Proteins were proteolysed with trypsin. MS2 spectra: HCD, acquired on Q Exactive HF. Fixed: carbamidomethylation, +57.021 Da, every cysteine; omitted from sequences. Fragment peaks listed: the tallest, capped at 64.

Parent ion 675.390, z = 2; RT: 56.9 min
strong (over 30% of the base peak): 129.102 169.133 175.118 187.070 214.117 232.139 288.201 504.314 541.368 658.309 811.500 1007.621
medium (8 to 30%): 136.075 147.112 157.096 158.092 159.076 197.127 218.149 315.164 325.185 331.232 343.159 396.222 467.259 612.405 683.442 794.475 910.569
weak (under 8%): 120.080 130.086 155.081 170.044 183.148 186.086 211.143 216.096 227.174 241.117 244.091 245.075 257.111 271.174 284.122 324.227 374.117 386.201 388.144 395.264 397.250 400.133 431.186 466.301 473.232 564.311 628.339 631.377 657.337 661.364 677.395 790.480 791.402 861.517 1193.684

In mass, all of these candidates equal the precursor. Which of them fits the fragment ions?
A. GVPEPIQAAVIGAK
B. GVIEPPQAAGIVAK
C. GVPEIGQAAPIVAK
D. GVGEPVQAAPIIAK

Answer: D
The number of matched b and y ions is 4 for A, 4 for B, 4 for C and 14 for D.

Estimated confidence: confident
Ions assigned:
147.11 → y1
218.15 → y2
331.23 → y3
541.37 → y5
612.41 → y6
683.44 → y7
811.50 → y8
910.57 → y9
1007.62 → y10
504.31 → y10^2+
1193.68 → y12
157.10 → b2
214.12 → b3
343.16 → b4
130.09 → y1-17
794.48 → y8-17
791.40 → b9-18
129.10 → a2
315.16 → a4
159.08 → GE-28 internal
169.13 → PV-28 internal
183.15 → PI-28 internal
187.07 → GE internal
197.13 → PV internal
211.14 → PI internal
227.17 → II internal
284.12 → GEP internal
324.23 → PII internal
325.19 → PVQ internal
395.26 → APII internal
396.22 → PVQA internal
467.26 → PVQAA internal
564.31 → PVQAAP internal